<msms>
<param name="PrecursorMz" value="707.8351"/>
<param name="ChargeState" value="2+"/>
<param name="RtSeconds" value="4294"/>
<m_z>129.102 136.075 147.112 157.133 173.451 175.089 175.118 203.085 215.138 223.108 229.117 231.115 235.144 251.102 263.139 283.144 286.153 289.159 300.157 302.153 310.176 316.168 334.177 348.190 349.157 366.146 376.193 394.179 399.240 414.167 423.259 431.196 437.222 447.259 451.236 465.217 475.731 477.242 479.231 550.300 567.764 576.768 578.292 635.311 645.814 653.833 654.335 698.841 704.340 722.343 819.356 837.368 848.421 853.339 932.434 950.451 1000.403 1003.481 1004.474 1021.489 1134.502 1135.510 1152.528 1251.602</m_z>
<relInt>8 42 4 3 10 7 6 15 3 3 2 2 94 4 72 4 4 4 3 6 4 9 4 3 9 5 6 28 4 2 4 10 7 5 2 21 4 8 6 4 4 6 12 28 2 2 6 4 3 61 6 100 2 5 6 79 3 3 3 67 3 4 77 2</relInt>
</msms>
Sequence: YVMALDSGTTSNR, secure, 99%
Formula: C58H95N17O22S
Error: -0.1 ppm
Bond coverage: 11 of 12
Neutral mass: 1413.656 Da
Order taken from the database: G8-T9
Annotated peaks: y1 +R at 175.118 | y2 +N at 289.159 | y3 +S at 376.193 | y4 +T at 477.242 | y6 +GT at 635.311 | y7 +S at 722.343 | y9 +LD at 950.451 | y9++ at 475.731 | y10 +A at 1021.489 | y11 +M at 1152.528 | y11++ at 576.768 | y12 +V at 1251.602 | b2 +YV at 263.139 | b3 +M at 394.179 | b4 +A at 465.217 | b5 +L at 578.292 | y9-H2O at 932.434 | y10-H2O at 1003.481 | y10-NH3 at 1004.474 | y11-NH3 at 1135.510 | y11-H2O++ at 567.764 | a2 at 235.144 | a4 at 437.222 | internal MA-CO at 175.089 | internal MA at 203.085 | internal LD at 229.117 | internal VM at 231.115 | internal ALD at 300.157 | internal VMA at 302.153 | internal MAL at 316.168 | internal MALD at 431.196 | immonium Y at 136.075

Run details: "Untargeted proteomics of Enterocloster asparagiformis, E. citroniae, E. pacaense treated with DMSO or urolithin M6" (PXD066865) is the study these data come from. Experimental condition: material: cell lysate; treatment: vehicle (DMSO); time: 4 h. The proteins underwent trypsin digestion. Spectrometer: Orbitrap Fusion.